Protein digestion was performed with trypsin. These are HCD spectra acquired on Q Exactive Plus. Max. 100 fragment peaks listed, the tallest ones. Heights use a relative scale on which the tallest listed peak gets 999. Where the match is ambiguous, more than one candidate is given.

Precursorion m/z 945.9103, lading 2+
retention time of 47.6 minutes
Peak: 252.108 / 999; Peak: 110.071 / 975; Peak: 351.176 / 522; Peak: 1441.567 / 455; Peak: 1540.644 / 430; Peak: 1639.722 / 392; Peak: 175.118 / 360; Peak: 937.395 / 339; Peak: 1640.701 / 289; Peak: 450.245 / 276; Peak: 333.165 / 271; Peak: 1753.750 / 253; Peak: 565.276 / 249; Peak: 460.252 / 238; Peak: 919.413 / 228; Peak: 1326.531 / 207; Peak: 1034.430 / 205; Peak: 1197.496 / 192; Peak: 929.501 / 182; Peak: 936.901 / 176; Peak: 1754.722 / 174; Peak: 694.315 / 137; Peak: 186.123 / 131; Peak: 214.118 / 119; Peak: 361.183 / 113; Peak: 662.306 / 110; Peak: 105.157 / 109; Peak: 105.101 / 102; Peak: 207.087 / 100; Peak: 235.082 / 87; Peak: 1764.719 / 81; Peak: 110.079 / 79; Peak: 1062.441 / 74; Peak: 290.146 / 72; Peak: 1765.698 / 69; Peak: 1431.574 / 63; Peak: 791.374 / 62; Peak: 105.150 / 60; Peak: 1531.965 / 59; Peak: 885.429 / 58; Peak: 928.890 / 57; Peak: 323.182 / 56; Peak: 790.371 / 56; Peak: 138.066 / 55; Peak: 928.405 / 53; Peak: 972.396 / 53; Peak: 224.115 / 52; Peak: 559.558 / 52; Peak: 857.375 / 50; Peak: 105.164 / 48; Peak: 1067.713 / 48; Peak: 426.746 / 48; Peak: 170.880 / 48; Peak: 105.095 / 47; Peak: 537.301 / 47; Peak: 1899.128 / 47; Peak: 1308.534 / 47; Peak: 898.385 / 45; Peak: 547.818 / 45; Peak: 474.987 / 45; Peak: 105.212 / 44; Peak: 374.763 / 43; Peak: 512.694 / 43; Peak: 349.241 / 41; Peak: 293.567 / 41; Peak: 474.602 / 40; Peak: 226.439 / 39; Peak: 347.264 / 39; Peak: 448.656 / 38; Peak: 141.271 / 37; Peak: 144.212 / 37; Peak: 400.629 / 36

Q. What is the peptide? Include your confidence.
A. HNVVDEYDEQSDVADR
Conf.: almost certain

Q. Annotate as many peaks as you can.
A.
y1	175.118
y2	290.146
y3	361.183
y4	460.252
y6	662.306
y7	790.371
y8	919.413
y9	1034.430
y10	1197.496
y11	1326.531
y12	1441.567
y13	1540.644
y14	1639.722
y15	1753.750
b2	252.108
b3	351.176
b4	450.245
b5	565.276
b6	694.315
b7	857.375
b8	972.396
b12	1431.574
y11-H2O	1308.534
b2-NH3	235.082
b3-H2O	333.165
a2	224.115
a3	323.182
precursor-H2O^2+	936.901
precursor-NH3^2+	937.395
internal-NV-CO	186.123
internal-NV	214.118
immonium H	110.071

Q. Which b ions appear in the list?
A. b2, b3, b4, b5, b6, b7, b8 and b12.

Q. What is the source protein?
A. Thioredoxin domain-containing protein (AXG93_2018s1500, A0A176WEC6), residues 333 to 348 (not unique: other genes encoding it, 1).

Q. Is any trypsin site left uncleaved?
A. Missed sites: 0.